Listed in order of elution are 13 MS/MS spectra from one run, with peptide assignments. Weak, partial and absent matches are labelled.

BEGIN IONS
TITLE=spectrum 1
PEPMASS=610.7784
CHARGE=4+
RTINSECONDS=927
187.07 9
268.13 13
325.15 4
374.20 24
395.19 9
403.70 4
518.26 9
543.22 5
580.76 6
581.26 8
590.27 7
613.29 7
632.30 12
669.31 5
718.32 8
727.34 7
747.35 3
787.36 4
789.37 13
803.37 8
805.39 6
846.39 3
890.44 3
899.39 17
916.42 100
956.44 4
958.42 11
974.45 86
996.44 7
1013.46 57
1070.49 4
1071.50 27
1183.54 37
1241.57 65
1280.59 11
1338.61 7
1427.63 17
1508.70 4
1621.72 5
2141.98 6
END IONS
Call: GEP[+15.9949]GPQGHAGAQGPP[+15.9949]GPP[+15.9949]GNNGSP[+15.9949]GGK
Reliability: 30%
Next best: n/a
Marked peaks:
- 187.07: b2
- 268.13: P[+15.9949]GP internal
- 325.15: GPP[+15.9949]G internal
- 374.20: y4
- 518.26: y6
- 580.76: b13^2+
- 581.26: b13^2+ isotope
- 590.27: P[+15.9949]GPQGH internal
- 632.30: y7
- 669.31: y15^2+
- 803.37: y9
- 899.39: y10-17
- 916.42: y10
- 996.44: y11-17
- 1013.46: y11
- 1070.49: y12
- 1183.54: y13
- 1280.59: y14
- 1427.63: b16

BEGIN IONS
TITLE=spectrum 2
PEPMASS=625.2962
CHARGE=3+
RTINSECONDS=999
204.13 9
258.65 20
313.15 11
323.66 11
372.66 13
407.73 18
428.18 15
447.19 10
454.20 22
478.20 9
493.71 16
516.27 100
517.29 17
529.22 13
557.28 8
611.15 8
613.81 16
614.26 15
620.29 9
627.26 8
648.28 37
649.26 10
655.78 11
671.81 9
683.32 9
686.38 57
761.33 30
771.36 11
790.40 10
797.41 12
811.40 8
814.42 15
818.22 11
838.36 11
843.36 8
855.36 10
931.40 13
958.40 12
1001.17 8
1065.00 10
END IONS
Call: GHP[+15.9949]GP[+15.9949]P[+15.9949]GP[+15.9949]P[+15.9949]GEQGLP[+15.9949]GAAGK
Reliability: 35%
Next best: n/a
Marked peaks:
- 204.13: y2
- 258.65: y6^2+
- 407.73: y9^2+
- 428.18: P[+15.9949]GEQ internal
- 454.20: P[+15.9949]GP[+15.9949]P[+15.9949]G internal
- 478.20: b5
- 516.27: y6
- 557.28: y12^2+
- 613.81: y13^2+
- 614.26: b13-18^2+
- 620.29: a7
- 648.28: b7
- 686.38: y8
- 761.33: b8
- 797.41: y9-17
- 931.40: b10

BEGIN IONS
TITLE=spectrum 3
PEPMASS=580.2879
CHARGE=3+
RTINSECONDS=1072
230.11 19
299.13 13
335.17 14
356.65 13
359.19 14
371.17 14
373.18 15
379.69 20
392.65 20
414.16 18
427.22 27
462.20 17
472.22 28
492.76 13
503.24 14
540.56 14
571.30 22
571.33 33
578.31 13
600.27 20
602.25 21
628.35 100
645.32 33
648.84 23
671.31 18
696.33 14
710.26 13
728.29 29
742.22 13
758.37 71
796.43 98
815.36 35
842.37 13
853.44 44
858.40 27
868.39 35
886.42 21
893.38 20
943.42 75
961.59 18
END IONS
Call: RGSP[+15.9949]GEAGSAGPAGP[+15.9949]P[+15.9949]GLR
Reliability: 35%
Next best: n/a
Marked peaks:
- 427.22: y9^2+
- 472.22: b11^2+
- 571.33: y5
- 600.27: b6
- 628.35: y6
- 671.31: b7
- 796.43: y8
- 815.36: b9
- 853.44: y9
- 858.40: a10
- 868.39: b10-18
- 886.42: b10
- 943.42: b11

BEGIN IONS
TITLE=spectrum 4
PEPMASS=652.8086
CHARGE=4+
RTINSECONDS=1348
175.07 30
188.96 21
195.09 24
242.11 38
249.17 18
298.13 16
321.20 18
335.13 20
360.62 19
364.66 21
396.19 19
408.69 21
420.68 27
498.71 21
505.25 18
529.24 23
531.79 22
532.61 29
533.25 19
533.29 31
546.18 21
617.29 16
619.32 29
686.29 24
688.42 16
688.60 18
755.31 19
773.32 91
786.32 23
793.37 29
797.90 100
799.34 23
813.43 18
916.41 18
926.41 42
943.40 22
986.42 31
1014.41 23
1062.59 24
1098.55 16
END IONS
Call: GDRGENGSP[+15.9949]GAPGAP[+15.9949]GHPGPP[+15.9949]GPVGPSGK
Reliability: 10%
Next best: GDRGENGSP[+15.9949]GAPGAP[+15.9949]GHP[+15.9949]GPPGPVGPSGK - 10%; GDRGENGSP[+15.9949]GAP[+15.9949]GAPGHPGPP[+15.9949]GPVGPSGK - 5%; GDRGENGSP[+15.9949]GAP[+15.9949]GAPGHP[+15.9949]GPPGPVGPSGK - 5%
Marked peaks (first sequence):
- 242.11: P[+15.9949]GA internal
- 335.13: b7-17^2+
- 396.19: P[+15.9949]GAPG internal
- 498.71: b11-18^2+
- 531.79: y12^2+
- 533.25: PGAP[+15.9949]GH internal
- 686.29: b7
- 755.31: b8-18
- 773.32: b8
- 797.90: y18^2+
- 943.40: b10
- 1014.41: b11

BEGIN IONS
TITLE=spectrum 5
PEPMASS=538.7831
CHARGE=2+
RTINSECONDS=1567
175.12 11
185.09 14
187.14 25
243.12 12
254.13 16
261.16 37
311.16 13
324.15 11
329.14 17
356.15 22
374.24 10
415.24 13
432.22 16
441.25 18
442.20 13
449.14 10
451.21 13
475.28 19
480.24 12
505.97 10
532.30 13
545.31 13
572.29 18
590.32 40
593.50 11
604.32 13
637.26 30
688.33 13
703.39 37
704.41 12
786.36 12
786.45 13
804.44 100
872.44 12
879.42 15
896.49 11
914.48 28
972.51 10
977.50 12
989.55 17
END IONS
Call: SGQTLDTLGGK
Reliability: 99%
Next best: n/a
Modifications: none
Formula: C44H77N13O18
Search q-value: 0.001
Protein match: Transforming growth factor-beta-induced protein ig-h3 (Tgfbi, P82198)
Residues: 451-461
Marked peaks:
- 374.24: y4
- 475.28: y5
- 590.32: y6
- 703.39: y7
- 804.44: y8
- 914.48: y9-18
- 972.51: y10-17

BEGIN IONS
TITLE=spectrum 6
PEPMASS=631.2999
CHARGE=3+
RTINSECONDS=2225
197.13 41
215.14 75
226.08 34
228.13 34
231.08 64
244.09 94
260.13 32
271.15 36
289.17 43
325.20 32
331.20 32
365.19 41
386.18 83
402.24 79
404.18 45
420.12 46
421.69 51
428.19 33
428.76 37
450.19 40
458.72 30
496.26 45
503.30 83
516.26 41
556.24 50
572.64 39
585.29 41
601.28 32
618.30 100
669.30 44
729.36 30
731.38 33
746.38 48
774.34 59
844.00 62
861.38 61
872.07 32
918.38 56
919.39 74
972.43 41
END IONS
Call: TMRPDSTEIDQDTINR
Reliability: 90%
Next best: n/a
Modifications: none
Formula: C75H126N24O31S
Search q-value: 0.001
Protein match: Collagen alpha-2(VI) chain (Col6a2, Q02788)
Residues: 233-248
Marked peaks:
- 271.15: y2-18
- 289.17: y2
- 386.18: b7-18^2+
- 402.24: y3
- 503.30: y4
- 601.28: b5
- 729.36: y6-17
- 746.38: y6
- 918.38: b8

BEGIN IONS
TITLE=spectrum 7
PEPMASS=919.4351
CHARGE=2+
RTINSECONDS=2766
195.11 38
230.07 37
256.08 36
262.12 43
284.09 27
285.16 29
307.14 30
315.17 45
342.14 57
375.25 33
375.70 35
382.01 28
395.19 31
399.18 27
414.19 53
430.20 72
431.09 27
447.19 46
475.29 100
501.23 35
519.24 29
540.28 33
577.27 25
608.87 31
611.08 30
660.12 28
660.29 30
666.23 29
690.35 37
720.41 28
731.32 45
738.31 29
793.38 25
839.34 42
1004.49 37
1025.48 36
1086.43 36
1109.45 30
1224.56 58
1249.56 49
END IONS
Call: SLNDALDSSNSMQTVQK
Reliability: 65%
Next best: n/a
Marked peaks:
- 430.20: b4
- 475.29: y4
- 501.23: b5
- 1004.49: y9-18
- 1224.56: y11

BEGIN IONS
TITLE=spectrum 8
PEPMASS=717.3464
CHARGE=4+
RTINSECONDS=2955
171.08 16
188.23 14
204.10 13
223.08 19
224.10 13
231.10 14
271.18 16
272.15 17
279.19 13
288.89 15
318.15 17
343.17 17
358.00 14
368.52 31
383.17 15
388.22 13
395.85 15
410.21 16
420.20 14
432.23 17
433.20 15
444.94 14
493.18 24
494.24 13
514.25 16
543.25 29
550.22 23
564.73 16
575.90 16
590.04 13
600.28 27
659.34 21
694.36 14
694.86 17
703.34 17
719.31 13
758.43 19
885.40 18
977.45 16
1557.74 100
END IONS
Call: not identified

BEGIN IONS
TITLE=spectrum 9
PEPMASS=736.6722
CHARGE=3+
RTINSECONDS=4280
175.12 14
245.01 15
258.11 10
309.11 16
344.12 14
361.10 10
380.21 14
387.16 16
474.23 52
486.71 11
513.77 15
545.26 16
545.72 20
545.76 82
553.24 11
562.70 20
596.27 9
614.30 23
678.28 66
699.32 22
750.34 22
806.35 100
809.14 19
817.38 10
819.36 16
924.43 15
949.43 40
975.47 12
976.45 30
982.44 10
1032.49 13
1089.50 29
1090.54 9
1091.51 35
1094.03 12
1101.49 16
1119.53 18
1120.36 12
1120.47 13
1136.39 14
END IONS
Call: GPAGPP[+15.9949]GPP[+15.9949]GASGSP[+15.9949]GLQGM[+15.9949]P[+15.9949]GER
Reliability: 30%
Next best: n/a
Marked peaks:
- 175.12: y1
- 474.23: y4
- 545.26: y10^2+
- 678.28: y6
- 806.35: y7
- 817.38: b10
- 975.47: b12
- 976.45: y9
- 1032.49: b13
- 1089.50: y10
- 1091.51: a14
- 1101.49: b14-18
- 1119.53: b14

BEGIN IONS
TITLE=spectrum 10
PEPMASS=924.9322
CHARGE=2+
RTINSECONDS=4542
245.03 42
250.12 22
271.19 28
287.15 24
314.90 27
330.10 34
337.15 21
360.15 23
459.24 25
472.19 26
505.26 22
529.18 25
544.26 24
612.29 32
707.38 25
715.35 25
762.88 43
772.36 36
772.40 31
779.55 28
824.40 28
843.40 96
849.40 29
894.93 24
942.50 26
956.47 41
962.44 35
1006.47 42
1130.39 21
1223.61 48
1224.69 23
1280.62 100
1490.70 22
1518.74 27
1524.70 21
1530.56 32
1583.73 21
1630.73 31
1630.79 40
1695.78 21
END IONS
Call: GPP[+15.9949]GPM[+15.9949]GPP[+15.9949]GLAGPP[+15.9949]GESGR
Reliability: 15%
Next best: GPP[+15.9949]GP[+15.9949]MGPP[+15.9949]GLAGPP[+15.9949]GESGR - 15%
Marked peaks (first sequence):
- 250.12: b3-18
- 715.35: y7
- 772.36: y8
- 843.40: y9
- 956.47: y10
- 1006.47: b11
- 1223.61: y13
- 1280.62: y14
- 1524.70: y16
- 1630.79: y18-64

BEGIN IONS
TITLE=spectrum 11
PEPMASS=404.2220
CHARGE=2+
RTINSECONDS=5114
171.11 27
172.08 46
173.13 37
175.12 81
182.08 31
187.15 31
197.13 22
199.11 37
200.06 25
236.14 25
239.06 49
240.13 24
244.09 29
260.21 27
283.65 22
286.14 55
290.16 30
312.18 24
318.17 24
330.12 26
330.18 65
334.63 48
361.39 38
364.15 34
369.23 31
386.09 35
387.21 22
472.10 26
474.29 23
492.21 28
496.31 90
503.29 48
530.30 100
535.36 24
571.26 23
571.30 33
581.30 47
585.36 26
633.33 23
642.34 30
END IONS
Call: not identified

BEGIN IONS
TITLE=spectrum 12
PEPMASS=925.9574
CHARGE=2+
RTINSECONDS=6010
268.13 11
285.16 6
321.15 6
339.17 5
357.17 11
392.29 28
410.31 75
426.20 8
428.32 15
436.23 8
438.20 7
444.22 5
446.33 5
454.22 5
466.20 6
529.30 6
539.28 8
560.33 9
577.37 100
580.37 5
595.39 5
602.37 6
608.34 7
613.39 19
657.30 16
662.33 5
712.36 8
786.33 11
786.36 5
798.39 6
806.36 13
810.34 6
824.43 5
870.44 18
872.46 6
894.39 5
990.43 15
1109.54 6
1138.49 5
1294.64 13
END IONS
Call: INESIGQGDLSELPELH
Reliability: 80%
Next best: n/a
Marked peaks:
- 357.17: b3
- 426.20: b4-18
- 444.22: b4
- 539.28: b5-18
- 608.34: y5
- 824.43: y7
- 1109.54: y10
- 1294.64: y12

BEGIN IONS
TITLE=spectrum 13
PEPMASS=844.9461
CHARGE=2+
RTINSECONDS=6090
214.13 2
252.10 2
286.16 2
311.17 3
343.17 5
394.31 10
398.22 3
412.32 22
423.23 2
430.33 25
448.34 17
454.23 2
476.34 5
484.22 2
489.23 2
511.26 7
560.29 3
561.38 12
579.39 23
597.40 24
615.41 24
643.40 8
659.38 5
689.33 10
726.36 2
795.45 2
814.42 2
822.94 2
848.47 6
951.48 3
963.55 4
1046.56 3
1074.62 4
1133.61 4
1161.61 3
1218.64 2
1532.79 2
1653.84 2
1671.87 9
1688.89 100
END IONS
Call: RGETGPAGPAGPIGPAGAR
Reliability: 90%
Next best: n/a
Modifications: none
Formula: C71H117N25O23
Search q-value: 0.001
Protein match: Collagen alpha-1(I) chain (Col1a1, P11087)
Residues: 1055-1073
Marked peaks:
- 214.13: b2
- 286.16: y3-17
- 343.17: b3
- 484.22: b5-17
- 511.26: y6-17
- 726.36: b8
- 795.45: y9
- 951.48: b11
- 963.55: y11
- 1133.61: a13
- 1161.61: b13
- 1218.64: b14
- 1532.79: y18
- 1688.89: prec

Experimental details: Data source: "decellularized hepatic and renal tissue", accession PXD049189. The sample originates from Mus musculus. Decellularized scaffolds extracted with 4% CHAPS tris buffer plus protease inhibitors, urea, FASP on-filter trypsin digestion, ZipTip C18 desalting; nanoLC (2–44% acetonitrile, 90 min) on Impact II ESI-QTOF; label-free quantification. The digesting enzyme was trypsin. These spectra were measured on impact II.